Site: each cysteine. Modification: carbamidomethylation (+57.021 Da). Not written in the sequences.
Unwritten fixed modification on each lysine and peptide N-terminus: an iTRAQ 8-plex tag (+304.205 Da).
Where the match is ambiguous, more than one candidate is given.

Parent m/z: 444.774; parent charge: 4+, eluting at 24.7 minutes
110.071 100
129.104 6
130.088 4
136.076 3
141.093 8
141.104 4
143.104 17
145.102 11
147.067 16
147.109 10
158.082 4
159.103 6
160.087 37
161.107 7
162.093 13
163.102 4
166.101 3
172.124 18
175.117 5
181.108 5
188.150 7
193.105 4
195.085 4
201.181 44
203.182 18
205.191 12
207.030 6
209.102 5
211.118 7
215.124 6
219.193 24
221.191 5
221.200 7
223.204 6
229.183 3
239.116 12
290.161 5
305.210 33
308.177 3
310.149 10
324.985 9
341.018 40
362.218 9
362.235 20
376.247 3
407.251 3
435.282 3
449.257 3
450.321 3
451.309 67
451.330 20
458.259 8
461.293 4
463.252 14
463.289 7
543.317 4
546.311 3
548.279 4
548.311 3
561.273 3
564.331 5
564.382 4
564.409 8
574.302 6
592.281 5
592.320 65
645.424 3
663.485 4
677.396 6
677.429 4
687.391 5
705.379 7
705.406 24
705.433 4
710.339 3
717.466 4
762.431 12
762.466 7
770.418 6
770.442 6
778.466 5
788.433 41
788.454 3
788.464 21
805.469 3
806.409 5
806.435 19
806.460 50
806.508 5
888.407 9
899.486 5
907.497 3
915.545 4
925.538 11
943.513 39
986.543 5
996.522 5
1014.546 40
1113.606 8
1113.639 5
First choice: GTEITHAVVIK
Estimated confidence: near certain, 99%
Mods: only the fixed ones | Calculated mass: 1775.0766 Da | Share of listed intensity explained: 43% | Bonds covered: 10 of 10 | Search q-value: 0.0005 | Protein match: Eukaryotic translation initiation factor 3 subunit C (Eif3c, Q8R1B4) | Residues: 319-329 | Measured neutral mass: 1775.067 Da | Stretches of unproven order: none
Peak annotations:
110.07 → immonium H
305.21 → tag ion
310.15 → internal THA
362.24 → b1
435.28 → a2
451.31 → y1
463.25 → b6-H2O^2+
463.29 → b2
548.31 → b8-H2O^2+
564.33 → a3
564.41 → y2
574.30 → b3-H2O
592.32 → b3
687.39 → b4-H2O
705.41 → b4
788.45 → b5-H2O
806.46 → b5
943.51 → b6
996.52 → b7-H2O
1014.55 → b7
1113.61 → b8

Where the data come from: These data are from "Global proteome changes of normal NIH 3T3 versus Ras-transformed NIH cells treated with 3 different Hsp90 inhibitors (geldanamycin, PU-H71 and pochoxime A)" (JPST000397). The material is from Mus musculus. Sample conditions: material: cultured fibroblast cells; time: 24 h treatment; medium: DMEM with 10% fetal bovine serum; mixed in run: normal NIH-3T3 and Ras-transformed NIH-3T3 cells treated with vehicle (DMSO), geldanamycin, PU-H71 or pochoxime A. The enzyme used for digestion was trypsin. Mass spectrometer used: TripleTOF 5600.